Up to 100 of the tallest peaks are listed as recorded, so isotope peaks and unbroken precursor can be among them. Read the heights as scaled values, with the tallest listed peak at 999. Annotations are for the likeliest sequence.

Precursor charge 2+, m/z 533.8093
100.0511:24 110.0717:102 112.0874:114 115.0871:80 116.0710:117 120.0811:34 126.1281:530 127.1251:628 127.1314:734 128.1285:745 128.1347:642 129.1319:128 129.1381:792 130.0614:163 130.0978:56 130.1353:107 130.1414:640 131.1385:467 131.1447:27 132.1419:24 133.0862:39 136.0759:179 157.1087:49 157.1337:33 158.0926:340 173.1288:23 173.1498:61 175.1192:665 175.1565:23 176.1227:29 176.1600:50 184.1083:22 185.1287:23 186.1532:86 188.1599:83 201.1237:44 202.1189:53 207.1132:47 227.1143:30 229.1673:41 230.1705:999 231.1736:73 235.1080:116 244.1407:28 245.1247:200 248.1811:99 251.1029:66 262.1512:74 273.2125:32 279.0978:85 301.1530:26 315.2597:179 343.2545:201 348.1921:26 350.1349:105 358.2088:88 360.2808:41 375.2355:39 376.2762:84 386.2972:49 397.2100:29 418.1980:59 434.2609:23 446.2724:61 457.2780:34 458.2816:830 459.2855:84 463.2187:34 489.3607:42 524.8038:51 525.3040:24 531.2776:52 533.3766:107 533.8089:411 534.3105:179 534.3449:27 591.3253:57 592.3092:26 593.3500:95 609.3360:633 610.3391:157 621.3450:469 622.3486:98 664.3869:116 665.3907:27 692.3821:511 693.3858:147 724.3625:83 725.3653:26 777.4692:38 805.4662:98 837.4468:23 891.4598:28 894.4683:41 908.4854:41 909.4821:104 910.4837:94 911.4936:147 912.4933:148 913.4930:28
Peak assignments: 175.1192 [y1] | 262.1512 [y2] | 375.2355 [y3] | 446.2724 [y4] | 609.3360 [y5] | 724.3625 [y6] | 343.2545 [b1] | 458.2816 [b2] | 621.3450 [b3] | 692.3821 [b4] | 805.4662 [b5] | 157.1087 [y1-H2O] | 158.0926 [y1-NH3] | 244.1407 [y2-H2O] | 245.1247 [y2-NH3] | 358.2088 [y3-NH3] | 591.3253 [y5-H2O] | 592.3092 [y5-NH3] | 315.2597 [a1] | 593.3500 [a3] | 664.3869 [a4] | 777.4692 [a5] | 524.8038 [parent-H2O 2+] | 533.8089 [parent 2+] | 157.1337 [AL-CO internal] | 173.1288 [LS-CO internal] | 185.1287 [AL internal] | 201.1237 [LS internal] | 207.1132 [YA-CO internal] | 235.1080 [YA internal] | 251.1029 [DY-CO internal] | 279.0978 [DY internal] | 348.1921 [YAL internal] | 350.1349 [DYA internal] | 463.2187 [DYAL internal] | 112.0874 [R-NH3 immonium] | 136.0759 [Y immonium] | 230.1705 [tag ion] | 126.1281 [tag reporter] | 127.1251 [tag reporter] | 127.1314 [tag reporter] | 128.1285 [tag reporter] | 128.1347 [tag reporter] | 129.1319 [tag reporter] | 129.1381 [tag reporter] | 130.1353 [tag reporter] | 130.1414 [tag reporter] | 131.1385 [tag reporter] | 131.1447 [tag reporter] | 132.1419 [tag reporter isotope] | 176.1227 [y1 isotope] | 231.1736 [tag ion isotope] | 459.2855 [b2 isotope] | 525.3040 [parent-H2O 2+ isotope] | 534.3105 [parent 2+ isotope] | 610.3391 [y5 isotope] | 622.3486 [b3 isotope] | 665.3907 [a4 isotope] | 693.3858 [b4 isotope] | 725.3653 [y6 isotope]
Best match: [TMT6plex]-LDYALSR
Probability correct: 99%
Modified residues: a TMT 6/10/11-plex tag on the N-terminus
Molecular formula: C45[13C]4H80N11[15N]O14
Calculated monoisotopic mass: 1065.6021 Da
Cleavages seen: 6 of 6
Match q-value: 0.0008
Observed mass: 1065.604 Da
Order taken from the database: none

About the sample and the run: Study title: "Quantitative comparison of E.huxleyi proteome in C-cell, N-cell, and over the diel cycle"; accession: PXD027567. Species: Emiliania huxleyi. Cleaved with trypsin. The spectra come from Q Exactive HF, and fragmentation was by HCD.